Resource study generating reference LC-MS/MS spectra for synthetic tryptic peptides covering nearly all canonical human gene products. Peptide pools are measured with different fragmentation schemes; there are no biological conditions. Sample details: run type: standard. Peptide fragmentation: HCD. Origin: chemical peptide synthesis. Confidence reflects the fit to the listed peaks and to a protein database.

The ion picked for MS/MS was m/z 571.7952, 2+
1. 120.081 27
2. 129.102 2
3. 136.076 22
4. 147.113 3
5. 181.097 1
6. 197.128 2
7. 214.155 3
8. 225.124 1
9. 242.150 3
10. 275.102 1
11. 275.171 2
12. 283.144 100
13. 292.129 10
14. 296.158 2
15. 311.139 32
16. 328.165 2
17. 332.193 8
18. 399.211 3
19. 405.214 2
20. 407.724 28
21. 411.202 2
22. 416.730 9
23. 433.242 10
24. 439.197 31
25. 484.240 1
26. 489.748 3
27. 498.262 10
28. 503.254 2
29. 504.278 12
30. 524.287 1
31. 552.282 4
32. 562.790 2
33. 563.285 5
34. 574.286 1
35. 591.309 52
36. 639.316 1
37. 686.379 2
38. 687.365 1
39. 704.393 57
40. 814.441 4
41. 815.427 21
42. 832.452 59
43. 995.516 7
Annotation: 147.113 y1, 275.171 y2, 332.193 y3, 433.242 y4, 504.278 y5, 591.309 y6, 296.158 y6^2, 704.393 y7, 832.452 y8, 416.730 y8^2, 995.516 y9, 498.262 y9^2, 311.139 b2, 439.197 b3, 552.282 b4, 639.316 b5, 129.102 y1-18, 574.286 y6-17, 686.379 y7-18, 687.365 y7-17, 814.441 y8-18, 815.427 y8-17, 407.724 y8-18^2, 489.748 y9-17^2, 283.144 a2, 411.202 a3, 524.287 a4, 562.790 p-18^2, 563.285 p-17^2, 214.155 int. QL-28, 242.150 int. QL, 292.129 int. YQ, 405.214 int. YQL, 120.081 immonium F, 136.076 immonium Y
Sequence: FYQLSATGQK
Reliability: very high
Other contenders: none
Modifications: none
Chemical formula: C52H79N13O16
Monoisotopic mass: 1141.5768 Da
Error: -0.8 ppm
Intensity explained: 98%
Cleavages seen: 9 of 9
Residues the ladder does not order: none